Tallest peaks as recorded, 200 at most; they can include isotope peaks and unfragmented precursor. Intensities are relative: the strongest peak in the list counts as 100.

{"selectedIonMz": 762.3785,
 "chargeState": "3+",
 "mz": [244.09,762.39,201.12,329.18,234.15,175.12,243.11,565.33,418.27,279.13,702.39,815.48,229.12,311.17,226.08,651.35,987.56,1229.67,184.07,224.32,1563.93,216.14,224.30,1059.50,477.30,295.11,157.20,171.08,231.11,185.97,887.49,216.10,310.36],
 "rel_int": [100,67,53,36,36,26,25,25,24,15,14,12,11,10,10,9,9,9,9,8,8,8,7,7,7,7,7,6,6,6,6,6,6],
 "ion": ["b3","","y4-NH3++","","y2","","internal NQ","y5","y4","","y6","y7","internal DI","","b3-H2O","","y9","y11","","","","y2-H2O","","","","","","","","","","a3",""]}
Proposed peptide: GADINQTNNQNQTALHFIASK (prob. 90%)
Chemical formula: C96H153N31O34; Theoretical neutral mass: 2284.1196 Da; Precursor error: -2.6 ppm; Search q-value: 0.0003; Protein's organism: Sordaria macrospora; Precursor neutral mass: 2284.114 Da; Stretches of unproven order: G1-D3, I4-Q10, N11-Q12, T13-A14, I18-A19, S20-K21

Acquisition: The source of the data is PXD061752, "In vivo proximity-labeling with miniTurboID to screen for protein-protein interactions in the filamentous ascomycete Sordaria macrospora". This sample is of Sordaria macrospora origin. Conditions of this sample: material: mycelium, biotin affinity-enriched proteins; medium: Biomalt maize medium. enzyme=trypsin. The mass spectrometer was Q Exactive HF. Fragment m/z values are singly charged equivalents where a charge could be assigned, and as recorded otherwise.